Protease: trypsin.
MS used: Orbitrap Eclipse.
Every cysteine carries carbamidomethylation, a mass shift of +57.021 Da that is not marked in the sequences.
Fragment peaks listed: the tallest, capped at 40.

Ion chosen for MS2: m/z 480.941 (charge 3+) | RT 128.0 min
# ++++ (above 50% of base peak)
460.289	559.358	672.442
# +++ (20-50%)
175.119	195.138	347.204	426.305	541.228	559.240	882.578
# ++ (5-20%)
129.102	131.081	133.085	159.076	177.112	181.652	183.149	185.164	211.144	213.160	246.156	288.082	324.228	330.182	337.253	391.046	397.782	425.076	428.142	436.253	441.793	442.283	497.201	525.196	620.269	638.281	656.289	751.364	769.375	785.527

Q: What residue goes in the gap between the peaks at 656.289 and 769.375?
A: The two peaks differ by 113.086; this matches leucine or isoleucine (L/I), residue mass 113.084.

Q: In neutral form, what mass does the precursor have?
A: 1439.801 Da, where the mass equals 3 times (m/z − 1.00728).

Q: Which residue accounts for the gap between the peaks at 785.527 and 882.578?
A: The peaks are 97.051 apart, matching proline (P) with residue mass 97.053.

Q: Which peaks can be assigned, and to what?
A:
131.081 a2
159.076 b2
175.119 y1
183.149 internal LP-CO
185.164 internal LV-CO
211.144 internal LP
213.160 internal LV
246.156 y2
288.082 internal GDD
324.228 internal LPI
330.182 y3-NH3
347.204 y3
428.142 b5-H2O
441.793 y8²⁺
460.289 y4
541.228 b6-H2O
559.240 b6
559.358 y5
638.281 b7-H2O
656.289 b7
672.442 y6
751.364 b8-H2O
769.375 b8
785.527 y7
882.578 y8

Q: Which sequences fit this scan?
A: GTGDDLPILVLTAR, probability 99%

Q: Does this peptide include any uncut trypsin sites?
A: Missed sites: 0.

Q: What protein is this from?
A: Response regulator MprA (mprA, P9WGM9), residues 70 to 83.

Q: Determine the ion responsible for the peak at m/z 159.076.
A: The peak at m/z 159.076 is the ion b2, which here means the first 2 residues (GT), charge 1+.